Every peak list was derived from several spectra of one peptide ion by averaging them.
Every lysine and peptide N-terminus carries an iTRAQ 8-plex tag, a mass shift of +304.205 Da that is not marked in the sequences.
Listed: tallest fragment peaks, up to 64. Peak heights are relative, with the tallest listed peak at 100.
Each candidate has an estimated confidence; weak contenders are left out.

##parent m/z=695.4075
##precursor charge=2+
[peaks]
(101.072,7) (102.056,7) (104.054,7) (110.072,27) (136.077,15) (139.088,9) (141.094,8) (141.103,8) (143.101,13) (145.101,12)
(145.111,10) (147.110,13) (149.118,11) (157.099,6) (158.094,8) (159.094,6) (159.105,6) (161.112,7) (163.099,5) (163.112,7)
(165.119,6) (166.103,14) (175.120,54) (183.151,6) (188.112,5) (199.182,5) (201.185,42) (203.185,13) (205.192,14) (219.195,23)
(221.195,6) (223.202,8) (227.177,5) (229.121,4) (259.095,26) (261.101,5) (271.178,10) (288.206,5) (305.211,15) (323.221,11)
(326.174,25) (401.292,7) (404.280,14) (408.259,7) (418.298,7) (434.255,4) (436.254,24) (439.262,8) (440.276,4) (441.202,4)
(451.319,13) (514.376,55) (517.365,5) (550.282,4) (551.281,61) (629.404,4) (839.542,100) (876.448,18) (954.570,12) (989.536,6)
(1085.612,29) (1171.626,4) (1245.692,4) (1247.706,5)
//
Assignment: MDPLDILIR [99%]
Modifications: only the fixed ones | Intensity explained: 50% | Cleavages seen: 7 of 8 | Protein's organism: Escherichia coli
Peak annotations: 175.12 -> y1, 288.21 -> y2, 401.29 -> y3, 514.38 -> y4, 629.40 -> y5, 839.54 -> y7, 954.57 -> y8, 436.25 -> b1, 551.28 -> b2, 876.45 -> b5, 989.54 -> b6, 158.09 -> y1-NH3, 271.18 -> y2-NH3, 408.26 -> a1, 199.18 -> int. IL-CO, 227.18 -> int. IL, 229.12 -> int. LD, 326.17 -> int. DPL, 439.26 -> int. PLDI, 441.20 -> int. DPLD, 104.05 -> M immonium, 305.21 -> whole tag

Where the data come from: The origin of the sample is Escherichia coli. Note that fragmentation was by HCD.